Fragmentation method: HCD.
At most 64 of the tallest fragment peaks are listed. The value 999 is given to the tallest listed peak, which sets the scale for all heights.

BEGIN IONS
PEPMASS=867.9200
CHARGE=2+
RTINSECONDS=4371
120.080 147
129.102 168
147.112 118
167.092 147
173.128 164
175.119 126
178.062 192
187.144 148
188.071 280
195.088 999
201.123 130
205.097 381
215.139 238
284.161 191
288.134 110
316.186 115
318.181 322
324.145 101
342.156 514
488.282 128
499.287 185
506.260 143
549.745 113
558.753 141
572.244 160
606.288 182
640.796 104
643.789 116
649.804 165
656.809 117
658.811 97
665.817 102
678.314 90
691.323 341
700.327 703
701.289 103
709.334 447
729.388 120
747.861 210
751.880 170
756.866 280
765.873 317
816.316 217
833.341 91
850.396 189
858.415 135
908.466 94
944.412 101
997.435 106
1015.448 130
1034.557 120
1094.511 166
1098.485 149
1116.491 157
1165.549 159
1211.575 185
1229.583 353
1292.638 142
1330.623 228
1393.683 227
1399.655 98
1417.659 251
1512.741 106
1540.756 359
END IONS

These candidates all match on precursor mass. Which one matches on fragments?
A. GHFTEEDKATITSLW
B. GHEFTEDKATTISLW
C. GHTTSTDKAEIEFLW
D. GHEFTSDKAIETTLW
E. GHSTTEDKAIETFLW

Candidate A.

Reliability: 99%
Peak identities:
- 120.08: F immonium
- 167.09: a2
- 173.13: internal SL-CO
- 187.14: internal TI-CO
- 195.09: b2
- 201.12: internal SL
- 205.10: y1
- 215.14: internal TI
- 316.19: internal TIT
- 318.18: y2
- 324.15: b3-H2O
- 342.16: b3
- 506.26: y4
- 549.75: b10-H2O++
- 558.75: b10++
- 572.24: b5
- 606.29: b11-H2O++
- 656.81: b12-H2O++
- 665.82: b12++
- 700.33: b13-H2O++
- 701.29: b6
- 709.33: b13++
- 756.87: b14-H2O++
- 765.87: b14++
- 816.32: b7
- 944.41: b8
- 997.44: b9-H2O
- 1015.45: b9
- 1034.56: y9
- 1098.49: b10-H2O
- 1116.49: b10
- 1211.58: b11-H2O
- 1229.58: b11
- 1292.64: y11
- 1330.62: b12
- 1393.68: y12
- 1399.66: b13-H2O
- 1417.66: b13
- 1512.74: b14-H2O
- 1540.76: y13